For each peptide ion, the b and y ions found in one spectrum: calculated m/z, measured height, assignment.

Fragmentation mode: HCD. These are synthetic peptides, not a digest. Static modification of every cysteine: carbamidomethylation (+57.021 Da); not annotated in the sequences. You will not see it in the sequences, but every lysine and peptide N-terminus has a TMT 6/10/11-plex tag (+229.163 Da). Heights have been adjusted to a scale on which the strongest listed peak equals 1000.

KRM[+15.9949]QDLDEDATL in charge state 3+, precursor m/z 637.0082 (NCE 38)
```text
132.102/217 y1;
233.150/337 y2;
372.268/11 b2^2;
567.329/141 b5^2;
623.871/22 b6^2;
681.384/185 b7^2;
745.906/76 b8^2;
803.419/1000 b9^2;
838.938/337 b10^2;
889.461/33 b11^2
```

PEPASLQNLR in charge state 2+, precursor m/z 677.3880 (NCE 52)
```text
175.119/942 y1;
288.203/207 y2;
327.223/46 b1;
402.246/80 y3;
456.266/1000 b2;
514.280/23 y9^2;
530.305/57 y4;
553.318/138 b3;
624.355/310 b4;
643.389/23 y5;
711.387/310 b5;
730.421/34 y6;
824.472/34 b6;
898.510/138 y8
```

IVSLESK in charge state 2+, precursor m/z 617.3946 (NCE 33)
```text
343.254/1000 b1;
376.276/150 y1;
442.323/520 b2;
463.308/410 y2;
529.355/220 b3;
592.350/270 y3;
642.439/150 b4;
705.434/140 y4;
771.481/210 b5;
792.466/400 y5;
858.513/40 b6;
891.535/480 y6
```

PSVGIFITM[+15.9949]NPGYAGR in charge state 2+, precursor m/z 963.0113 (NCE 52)
```text
175.119/490 y1;
232.140/140 y2;
303.178/140 y3;
327.223/40 b1;
414.255/910 b2;
466.241/70 y4;
513.323/350 b3;
523.262/70 y5;
570.345/1000 b4;
620.315/230 y6;
683.429/440 b5;
734.358/60 y7;
830.497/210 b6;
943.581/20 b7
```

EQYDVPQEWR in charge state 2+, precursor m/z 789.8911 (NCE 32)
```text
175.119/220 y1;
359.213/480 b1;
361.198/480 y2;
487.271/160 b2;
490.241/20 y3;
618.299/10 y4;
650.335/70 b3;
715.352/270 y5;
765.362/1000 b4;
814.421/760 y6;
864.430/520 b5;
929.448/80 y7;
961.483/20 b6;
1089.541/90 b7;
1092.511/100 y8;
1218.584/230 b8;
1220.569/160 y9;
1404.663/50 b9
```

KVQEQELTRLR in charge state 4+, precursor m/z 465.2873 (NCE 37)
```text
175.119/610 y1;
222.656/30 y3^2;
273.180/80 y4^2;
288.203/240 y2;
294.218/230 b1^2;
329.722/540 y5^2;
343.752/440 b2^2;
394.243/30 y6^2;
407.781/600 b3^2;
444.304/30 y3;
472.302/1000 b4^2;
522.793/80 y8^2;
524.315/290 b9^3;
536.332/830 b5^2;
545.352/130 y4;
562.010/280 b10^3;
587.428/20 b1;
600.853/780 b6^2;
636.357/240 y10^2;
657.395/120 b7^2;
658.436/150 y5;
707.919/130 b8^2;
787.478/160 y6;
915.537/80 y7;
943.598/40 b4;
1044.580/100 y8
```

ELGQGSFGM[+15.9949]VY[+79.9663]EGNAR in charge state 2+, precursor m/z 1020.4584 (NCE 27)
```text
175.119/260 y1;
246.156/110 y2;
359.213/420 b1;
360.199/30 y3;
417.220/330 y4;
472.297/340 b2;
529.318/90 b3;
546.263/80 y5;
657.377/260 b4;
714.398/160 b5;
789.293/110 y6;
801.430/180 b6;
841.356/100 y15^2;
888.361/80 y7;
948.499/1000 b7;
1005.520/80 b8;
1092.418/110 y9;
1152.556/60 b9;
1251.624/70 b10;
1326.518/60 y11;
1383.540/80 y12;
1494.654/70 b11;
1568.620/100 y14;
1623.696/60 b12
```